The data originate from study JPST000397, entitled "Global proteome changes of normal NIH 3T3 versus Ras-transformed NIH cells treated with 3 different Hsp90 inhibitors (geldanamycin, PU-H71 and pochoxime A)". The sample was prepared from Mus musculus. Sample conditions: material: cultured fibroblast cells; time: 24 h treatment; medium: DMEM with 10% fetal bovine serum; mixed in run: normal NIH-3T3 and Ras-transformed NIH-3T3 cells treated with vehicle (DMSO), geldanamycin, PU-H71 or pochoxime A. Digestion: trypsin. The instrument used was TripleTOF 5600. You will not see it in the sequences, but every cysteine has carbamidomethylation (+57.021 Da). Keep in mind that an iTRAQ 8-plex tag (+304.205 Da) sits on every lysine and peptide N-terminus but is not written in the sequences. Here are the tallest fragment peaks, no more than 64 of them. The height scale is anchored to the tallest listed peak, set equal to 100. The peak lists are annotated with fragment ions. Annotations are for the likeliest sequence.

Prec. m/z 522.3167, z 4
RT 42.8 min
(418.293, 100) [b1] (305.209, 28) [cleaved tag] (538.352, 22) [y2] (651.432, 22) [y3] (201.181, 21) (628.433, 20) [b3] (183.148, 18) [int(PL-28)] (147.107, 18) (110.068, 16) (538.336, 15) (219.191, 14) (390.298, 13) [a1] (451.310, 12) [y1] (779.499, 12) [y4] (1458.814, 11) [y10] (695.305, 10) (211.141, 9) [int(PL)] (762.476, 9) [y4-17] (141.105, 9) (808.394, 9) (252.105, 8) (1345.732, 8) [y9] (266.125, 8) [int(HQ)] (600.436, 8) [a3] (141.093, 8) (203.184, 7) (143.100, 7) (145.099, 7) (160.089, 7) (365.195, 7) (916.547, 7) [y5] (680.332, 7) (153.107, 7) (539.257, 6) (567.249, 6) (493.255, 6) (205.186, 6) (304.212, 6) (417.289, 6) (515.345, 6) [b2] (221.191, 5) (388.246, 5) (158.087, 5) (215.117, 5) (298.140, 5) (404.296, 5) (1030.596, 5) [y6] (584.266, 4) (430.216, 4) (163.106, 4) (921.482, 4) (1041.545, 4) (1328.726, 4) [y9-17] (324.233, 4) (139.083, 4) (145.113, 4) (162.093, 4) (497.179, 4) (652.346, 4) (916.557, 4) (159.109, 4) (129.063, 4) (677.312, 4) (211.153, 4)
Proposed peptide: IPLLSDLNHQISK
Est. probability: 99%
Other candidates: none
Chemical formula: C80[13C]14H160N24[15N]2O26
Calculated mass: 2085.2407 Da
Error: -1.5 ppm
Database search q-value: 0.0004
Order taken from the database: S5-L7